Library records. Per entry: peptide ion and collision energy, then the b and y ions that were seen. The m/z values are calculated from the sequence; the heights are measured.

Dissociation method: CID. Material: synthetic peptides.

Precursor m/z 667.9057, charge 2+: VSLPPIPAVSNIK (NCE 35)
<pre>
ion 260.197: 1 y2
ion 300.192: 3 b3
ion 316.192: 1 y6++
ion 364.719: 1 y7++
ion 374.240: 1 y3
ion 397.245: 5 b4
ion 421.261: 2 y8++
ion 461.272: 8 y4
ion 469.787: 3 y9++
ion 494.297: 1 b5
ion 518.313: 999 y10++
ion 560.340: 1 y5
ion 574.856: 118 y11++
ion 607.381: 39 b6
ion 618.372: 2 y12++
ion 631.377: 1 y6
ion 704.434: 1 b7
ion 728.430: 60 y7
ion 775.471: 1 b8
ion 841.514: 2 y8
ion 874.540: 6 b9
ion 938.567: 41 y9
ion 961.572: 1 b10
ion 1035.620: 84 y10
ion 1075.615: 1 b11
ion 1148.704: 2 y11
ion 1188.699: 2 b12
ion 1235.736: 1 y12
</pre>

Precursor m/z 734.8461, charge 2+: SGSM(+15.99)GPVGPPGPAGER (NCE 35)
<pre>
ion 232.093: 1 b3
ion 304.162: 7 y2
ion 361.183: 77 y3
ion 379.128: 24 b4
ion 390.704: 7 y8++
ion 419.214: 6 y9++
ion 432.220: 6 y4
ion 436.150: 22 b5
ion 468.749: 1 y10++
ion 517.275: 24 y11++
ion 529.273: 61 y5
ion 533.202: 10 b6
ion 545.786: 36 y12++
ion 586.294: 53 y6
ion 619.303: 86 y13++
ion 632.271: 222 b7
ion 662.819: 115 y14++
ion 683.347: 94 y7
ion 689.292: 90 b8
ion 691.330: 25 y15++
ion 780.400: 597 y8
ion 786.345: 24 b9
ion 837.421: 999 y9
ion 883.398: 13 b10
ion 936.490: 21 y10
ion 940.419: 40 b11
ion 1033.542: 156 y11
ion 1037.472: 4 b12
ion 1090.564: 179 y12
ion 1108.509: 49 b13
ion 1165.531: 12 b14
ion 1237.599: 2 y13
ion 1294.573: 60 b15
</pre>

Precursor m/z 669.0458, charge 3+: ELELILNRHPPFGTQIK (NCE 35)
<pre>
ion 243.134: 40 b2
ion 245.155: 13 y4++
ion 260.197: 21 y2
ion 347.200: 12 y6++
ion 372.177: 33 b3
ion 388.255: 14 y3
ion 395.727: 108 y7++
ion 444.253: 999 y8++
ion 485.261: 64 b4
ion 489.303: 19 y4
ion 491.290: 18 b8++
ion 512.782: 41 y9++
ion 546.325: 155 y5
ion 559.819: 164 b9++
ion 590.833: 59 y10++
ion 598.345: 67 b5
ion 608.346: 110 b10++
ion 647.854: 377 y11++
ion 693.393: 102 y6
ion 704.396: 374 y12++
ion 711.429: 38 b6
ion 730.406: 37 b12++
ion 760.938: 452 y13++
ion 790.446: 378 y7
ion 809.441: 175 b14++
ion 817.480: 383 y14++
ion 825.472: 79 b7
ion 873.470: 310 b15++
ion 882.002: 540 y15++
ion 887.499: 391 y8
ion 930.012: 342 b16++
ion 938.544: 129 y16++
ion 981.573: 72 b8
ion 1024.557: 31 y9
ion 1118.632: 447 b9
ion 1180.659: 3 y10
ion 1215.684: 9 b10
ion 1459.806: 1 b12
ion 1617.875: 2 b14
</pre>

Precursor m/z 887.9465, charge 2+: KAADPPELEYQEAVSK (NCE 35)
<pre>
ion 271.176: 7 b3
ion 333.213: 6 y3
ion 386.203: 419 b4
ion 404.250: 15 y4
ion 476.243: 2 b9++
ion 477.232: 1 y8++
ion 483.256: 3 b5
ion 533.293: 7 y5
ion 557.774: 2 b10++
ion 580.309: 1 b6
ion 598.296: 1 y10++
ion 621.804: 6 b11++
ion 646.822: 10 y11++
ion 661.352: 13 y6
ion 686.325: 23 b12++
ion 695.348: 327 y12++
ion 709.352: 21 b7
ion 721.844: 41 b13++
ion 752.862: 5 y13++
ion 771.378: 39 b14++
ion 788.380: 5 y14++
ion 814.894: 30 b15++
ion 822.436: 17 b8
ion 823.899: 16 y15++
ion 824.415: 64 y7
ion 951.478: 21 b9
ion 953.457: 22 y8
ion 1066.542: 29 y9
ion 1114.542: 11 b10
ion 1195.584: 12 y10
ion 1242.600: 10 b11
ion 1292.637: 33 y11
ion 1371.643: 37 b12
ion 1389.690: 999 y12
ion 1442.680: 15 b13
ion 1504.717: 18 y13
ion 1541.748: 48 b14
ion 1575.754: 11 y14
ion 1628.780: 7 b15
ion 1646.791: 13 y15
</pre>

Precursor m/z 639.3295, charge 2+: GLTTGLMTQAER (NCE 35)
<pre>
ion 175.119: 1 y1
ion 272.160: 65 b3
ion 304.162: 158 y2
ion 368.176: 8 y6++
ion 373.208: 42 b4
ion 375.199: 294 y3
ion 424.718: 10 y7++
ion 430.230: 64 b5
ion 453.229: 9 y8++
ion 503.257: 416 y4
ion 503.753: 416 y9++
ion 543.314: 273 b6
ion 554.277: 595 y10++
ion 604.305: 907 y5
ion 610.819: 45 y11++
ion 674.354: 273 b7
ion 735.345: 999 y6
ion 775.402: 149 b8
ion 848.429: 329 y7
ion 903.460: 171 b9
ion 905.451: 568 y8
ion 974.498: 154 b10
ion 1006.499: 257 y9
ion 1103.540: 162 b11
ion 1107.546: 61 y10
</pre>

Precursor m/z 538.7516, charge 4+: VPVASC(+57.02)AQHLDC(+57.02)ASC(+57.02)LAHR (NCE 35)
<pre>
ion 166.105: 1 y4+++
ion 175.119: 27 y1
ion 192.111: 8 y3++
ion 197.128: 61 b2
ion 219.448: 9 y5+++
ion 248.459: 10 y6+++
ion 248.653: 13 y4++
ion 272.138: 6 y7+++
ion 296.197: 35 b3
ion 312.178: 44 y2
ion 328.668: 25 y5++
ion 367.234: 19 b4
ion 372.185: 16 y6++
ion 383.215: 102 y3
ion 401.518: 6 y10+++
ion 407.703: 28 y7++
ion 447.205: 25 y11+++
ion 454.266: 29 b5
ion 475.729: 19 b9++
ion 487.718: 50 y8++
ion 489.891: 73 y12+++
ion 496.299: 106 y4
ion 513.570: 4 y13+++
ion 532.271: 220 b10++
ion 545.232: 21 y9++
ion 566.913: 30 y14+++
ion 589.785: 73 b11++
ion 595.924: 172 y15+++
ion 601.774: 19 y10++
ion 619.603: 653 y16+++
ion 652.626: 999 y17+++
ion 656.330: 88 y5
ion 659.962: 67 b18+++
ion 669.800: 106 b12++
ion 684.977: 620 y18+++
ion 685.334: 620 b7
ion 705.319: 28 b13++
ion 734.333: 6 y12++
ion 743.362: 42 y6
ion 769.851: 19 y13++
ion 813.392: 12 b8
ion 828.850: 29 b15++
ion 849.867: 16 y14++
ion 885.392: 15 b16++
ion 893.383: 44 y15++
ion 920.911: 10 b17++
ion 928.901: 80 y16++
ion 950.451: 1 b9
ion 989.440: 4 b18++
ion 1202.541: 2 y10
</pre>

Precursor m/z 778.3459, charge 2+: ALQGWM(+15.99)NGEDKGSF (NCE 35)
<pre>
ion 253.118: 24 y2
ion 310.140: 36 y3
ion 313.187: 47 b3
ion 370.167: 41 y7++
ion 370.208: 41 b4
ion 427.188: 8 y8++
ion 438.235: 108 y4
ion 500.706: 18 y9++
ion 553.262: 172 y5
ion 556.288: 77 b5
ion 593.745: 11 y10++
ion 622.256: 48 y11++
ion 623.780: 25 b11++
ion 652.290: 146 b12++
ion 682.304: 175 y6
ion 686.285: 999 y12++
ion 695.806: 862 b13++
ion 703.323: 246 b6
ion 739.326: 167 y7
ion 742.827: 109 y13++
ion 817.366: 111 b7
ion 853.369: 227 y8
ion 874.388: 18 b8
ion 1000.404: 201 y9
ion 1003.430: 114 b9
ion 1118.457: 238 b10
ion 1186.483: 119 y10
ion 1243.505: 446 y11
ion 1246.552: 112 b11
ion 1303.574: 69 b12
ion 1371.563: 26 y12
ion 1390.606: 13 b13
</pre>

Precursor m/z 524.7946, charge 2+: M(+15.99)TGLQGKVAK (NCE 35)
<pre>
ion 218.150: 198 y2
ion 249.090: 419 b2
ion 306.112: 105 b3
ion 317.218: 162 y3
ion 366.689: 38 b7++
ion 372.242: 79 y7++
ion 400.753: 271 y8++
ion 416.223: 77 b8++
ion 419.196: 298 b4
ion 445.313: 142 y4
ion 451.277: 232 y9++
ion 502.335: 999 y5
ion 547.254: 136 b5
ion 604.276: 97 b6
ion 630.393: 426 y6
ion 732.371: 108 b7
ion 743.477: 161 y7
ion 800.499: 596 y8
ion 831.439: 361 b8
ion 901.547: 253 y9
ion 902.476: 588 b9
</pre>

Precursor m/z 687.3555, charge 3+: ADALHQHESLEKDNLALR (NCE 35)
<pre>
ion 258.108: 76 b3
ion 288.203: 31 y2
ion 318.659: 5 b6++
ion 351.201: 12 y6++
ion 359.240: 80 y3
ion 371.193: 30 b4
ion 387.188: 30 b7++
ion 415.248: 172 y7++
ion 451.709: 81 b8++
ion 472.324: 64 y4
ion 495.225: 147 b9++
ion 508.251: 144 b5
ion 536.311: 84 y9++
ion 551.767: 122 b10++
ion 579.828: 432 y10++
ion 586.367: 336 y5
ion 616.289: 370 b11++
ion 636.310: 167 b6
ion 644.349: 327 y11++
ion 680.336: 119 b12++
ion 701.394: 463 y6
ion 712.878: 409 y12++
ion 737.850: 191 b13++
ion 773.369: 98 b7
ion 776.908: 184 y13++
ion 794.871: 93 b14++
ion 829.489: 288 y7
ion 845.437: 999 y14++
ion 851.413: 100 b15++
ion 886.932: 46 b16++
ion 902.411: 340 b8
ion 937.498: 161 y16++
ion 943.474: 105 b17++
ion 958.532: 187 y8
ion 989.444: 55 b9
ion 995.011: 34 y17++
ion 1071.616: 42 y9
ion 1102.528: 49 b10
ion 1158.648: 47 y10
ion 1231.570: 105 b11
ion 1287.690: 14 y11
ion 1359.665: 3 b12
ion 1424.749: 11 y12
ion 1474.692: 1 b13
</pre>